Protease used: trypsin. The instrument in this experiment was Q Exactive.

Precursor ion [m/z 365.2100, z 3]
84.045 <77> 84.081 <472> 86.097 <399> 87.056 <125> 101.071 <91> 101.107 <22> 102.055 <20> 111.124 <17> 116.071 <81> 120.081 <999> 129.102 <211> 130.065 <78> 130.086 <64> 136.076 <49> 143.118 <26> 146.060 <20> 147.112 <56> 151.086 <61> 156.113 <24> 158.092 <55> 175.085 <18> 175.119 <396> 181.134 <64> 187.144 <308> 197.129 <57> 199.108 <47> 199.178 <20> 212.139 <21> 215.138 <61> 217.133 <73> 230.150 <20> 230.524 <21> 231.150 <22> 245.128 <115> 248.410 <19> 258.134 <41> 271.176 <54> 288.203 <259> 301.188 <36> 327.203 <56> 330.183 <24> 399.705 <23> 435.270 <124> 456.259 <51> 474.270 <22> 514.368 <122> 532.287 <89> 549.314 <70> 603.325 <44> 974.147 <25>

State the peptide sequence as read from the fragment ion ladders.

The neutral mass calculated from the precursor m/z 365.2100 and charge 3+ is 1092.608 Da.

y series, C-terminal residue first, counted from water plus a proton (19.018):
y1 175.119: +156.101 = R
y2 288.203: +113.084 = L/I
y3 435.270: +147.067 = F
y4 549.314: +114.044 = N
Between the last y ion and the whole peptide (MH+): 544.30 = an open gap

Stepping through the b ions from the N-terminus, beginning from a proton (1.007):
b2 230.150: +229.143 = a gap, perhaps K + T
b3 327.203: +97.053 = P
b4 474.270: +147.067 = F

From b 474.270, y 549.314 and the neutral mass: 71.04 = A

Together the steps give <229.143>PFANFLR, with each open stretch written as its mass. L stands for leucine or isoleucine, which have the same mass.

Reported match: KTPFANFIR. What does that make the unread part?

- KT: calculated 229.143, observed 229.143
The whole peptide comes to 1092.608 Da, against 1092.608 measured.

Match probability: 0.99
Fragment annotation: 84.081 immonium K-NH3, 86.097 immonium L/I, 87.056 immonium N, 101.107 a1, 120.081 immonium F, 158.092 y1-NH3, 175.119 y1, 199.108 int TP, 212.139 b2-H2O, 217.133 int PF-CO, 230.150 b2, 245.128 int PF, 271.176 y2-NH3, 288.203 y2, 327.203 b3, 330.183 b6++, 435.270 y3, 456.259 b4-H2O, 474.270 b4, 532.287 y4-NH3, 549.314 y4, 603.325 y5-NH3